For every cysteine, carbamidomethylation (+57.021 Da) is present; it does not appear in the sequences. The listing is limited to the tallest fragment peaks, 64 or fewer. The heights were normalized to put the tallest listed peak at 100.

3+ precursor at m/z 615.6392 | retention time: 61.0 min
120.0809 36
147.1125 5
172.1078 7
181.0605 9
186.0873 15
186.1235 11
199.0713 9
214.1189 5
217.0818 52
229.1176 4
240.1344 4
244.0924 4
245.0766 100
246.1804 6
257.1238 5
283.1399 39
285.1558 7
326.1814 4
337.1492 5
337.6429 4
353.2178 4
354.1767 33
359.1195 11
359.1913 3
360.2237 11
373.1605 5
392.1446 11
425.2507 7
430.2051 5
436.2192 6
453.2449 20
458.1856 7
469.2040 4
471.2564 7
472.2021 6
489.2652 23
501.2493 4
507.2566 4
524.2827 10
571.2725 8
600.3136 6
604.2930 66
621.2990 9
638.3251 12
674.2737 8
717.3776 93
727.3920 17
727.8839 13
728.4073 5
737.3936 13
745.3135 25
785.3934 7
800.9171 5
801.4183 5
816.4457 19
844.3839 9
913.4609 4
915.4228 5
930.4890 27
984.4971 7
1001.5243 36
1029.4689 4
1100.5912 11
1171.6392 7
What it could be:
  DEFPGQAVANVIDENVK, probability 99%
Precursor mass error: +0.3 ppm | Bonds covered: 13 of 16 | Species: Homo sapiens | Precursor neutral mass: 1843.896 Da
What each peak is:
120.0809  immonium F
147.1125  y1
186.0873  internal GQ
186.1235  internal NV-CO
214.1189  internal NV
217.0818  a2
229.1176  internal ID
244.0924  internal EN
245.0766  b2
246.1804  y2
257.1238  internal GQA
283.1399  internal PGQ
285.1558  internal VAN
354.1767  internal PGQA
359.1195  internal DEN
359.1913  y6++
360.2237  y3
392.1446  b3
430.2051  internal FPGQ
453.2449  internal PGQAV
458.1856  internal DENV
471.2564  y4-H2O
472.2021  internal IDEN
489.2652  y4
524.2827  internal PGQAVA
604.2930  y5
674.2737  b6
717.3776  y6
727.3920  y14++
745.3135  b7
800.9171  y15++
801.4183  y15++ M+1
816.4457  y7
844.3839  b8
913.4609  y8-NH3
915.4228  b9
930.4890  y8
984.4971  y9-NH3
1001.5243  y9
1029.4689  b10
1100.5912  y10
1171.6392  y11

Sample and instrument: The sample derives from Homo sapiens. For digestion, trypsin was used. Fragment ions were generated by HCD.